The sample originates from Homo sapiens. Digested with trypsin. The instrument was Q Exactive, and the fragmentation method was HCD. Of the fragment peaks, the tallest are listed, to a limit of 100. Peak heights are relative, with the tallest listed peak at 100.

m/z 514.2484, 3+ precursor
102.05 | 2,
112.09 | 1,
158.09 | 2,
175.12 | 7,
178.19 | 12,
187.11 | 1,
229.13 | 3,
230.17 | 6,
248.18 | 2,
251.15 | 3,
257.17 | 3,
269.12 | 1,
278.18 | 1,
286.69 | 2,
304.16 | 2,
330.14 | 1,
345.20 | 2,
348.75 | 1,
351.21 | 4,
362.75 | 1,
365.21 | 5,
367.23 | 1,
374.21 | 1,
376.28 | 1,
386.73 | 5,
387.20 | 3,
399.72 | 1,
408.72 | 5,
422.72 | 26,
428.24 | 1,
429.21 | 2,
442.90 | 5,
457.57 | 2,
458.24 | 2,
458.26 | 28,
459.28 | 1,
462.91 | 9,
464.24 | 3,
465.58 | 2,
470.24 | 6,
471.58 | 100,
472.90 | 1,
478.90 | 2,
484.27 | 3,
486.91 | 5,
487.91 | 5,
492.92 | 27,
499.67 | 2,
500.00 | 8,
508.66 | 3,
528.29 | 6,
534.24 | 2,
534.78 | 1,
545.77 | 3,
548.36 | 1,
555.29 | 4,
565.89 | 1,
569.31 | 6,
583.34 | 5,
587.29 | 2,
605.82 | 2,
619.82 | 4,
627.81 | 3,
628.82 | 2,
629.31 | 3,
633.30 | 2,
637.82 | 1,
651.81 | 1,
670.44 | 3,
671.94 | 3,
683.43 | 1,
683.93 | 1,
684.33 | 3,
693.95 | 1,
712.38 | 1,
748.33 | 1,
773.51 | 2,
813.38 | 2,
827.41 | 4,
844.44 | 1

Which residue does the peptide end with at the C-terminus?
Arginine, i.e. R.

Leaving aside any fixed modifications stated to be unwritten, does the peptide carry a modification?
Yes. Present: a TMT 6/10/11-plex tag on the N-terminus, oxidation on M7 and oxidation on M8.

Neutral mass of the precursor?
1539.723 Da, calculated as (m/z − 1.00728) × 3.

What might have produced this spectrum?
[TMT6plex]-DRVEDVM[Oxidation]M[Oxidation]ER [0.99]

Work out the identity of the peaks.
102.05  imm. E
112.09  imm. R-17
158.09  y1-17
175.12  y1
230.17  tag ion
251.15  b2^2
304.16  y2
345.20  b1
365.21  b4^2
387.20  y3-64
422.72  b5^2
484.27  b2-17
492.92  precursor-64^3
534.24  y4-64
545.77  b7^2
583.34  b3-17
633.30  y5-64
712.38  b4-17
748.33  y6-64
827.41  b5-17
844.44  b5